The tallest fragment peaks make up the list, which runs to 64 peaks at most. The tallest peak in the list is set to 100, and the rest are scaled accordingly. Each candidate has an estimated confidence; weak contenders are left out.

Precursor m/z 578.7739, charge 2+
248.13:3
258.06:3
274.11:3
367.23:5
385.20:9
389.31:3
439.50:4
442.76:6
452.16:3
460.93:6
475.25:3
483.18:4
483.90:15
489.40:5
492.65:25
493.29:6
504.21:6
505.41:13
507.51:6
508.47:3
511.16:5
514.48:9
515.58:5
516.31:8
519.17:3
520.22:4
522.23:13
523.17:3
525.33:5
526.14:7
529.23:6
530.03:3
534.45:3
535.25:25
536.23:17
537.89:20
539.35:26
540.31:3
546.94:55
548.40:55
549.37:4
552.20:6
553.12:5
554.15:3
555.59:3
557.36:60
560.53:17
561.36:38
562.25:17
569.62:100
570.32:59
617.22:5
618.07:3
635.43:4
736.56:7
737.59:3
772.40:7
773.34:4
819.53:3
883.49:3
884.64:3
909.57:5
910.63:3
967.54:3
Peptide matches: {"(carb)-ETM(ox)TIHHTK": "75%"}
Marked peaks:
m/z 248.13: y2+
m/z 385.20: y3+
m/z 736.56: y6+
m/z 883.49: y7+
m/z 492.65: y8++
m/z 274.11: b2+
m/z 772.40: b6+
m/z 909.57: b7+
m/z 367.23: y3-H2O+
m/z 967.54: y8-NH3+
m/z 483.90: y8-H2O++
m/z 522.23: b4+ or y4+
m/z 569.62: parent-H2O++
m/z 737.59: y6+ 13C
m/z 773.34: b6+ 13C
m/z 910.63: b7+ 13C

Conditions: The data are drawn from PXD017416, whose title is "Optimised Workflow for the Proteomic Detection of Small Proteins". The sample comes from Bacillus subtilis subsp. subtilis str. 168. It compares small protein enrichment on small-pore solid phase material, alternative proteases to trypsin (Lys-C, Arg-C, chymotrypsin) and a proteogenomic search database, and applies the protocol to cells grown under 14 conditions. Sample conditions: strain: 168 trp+; material: cells; extract: Lys-C digest; method: LTQ Orbitrap Elite, CID. Enzyme: trypsin. Note that fragmentation was by CID. Fragments were measured at unit resolution, so match them within 0.5 m/z.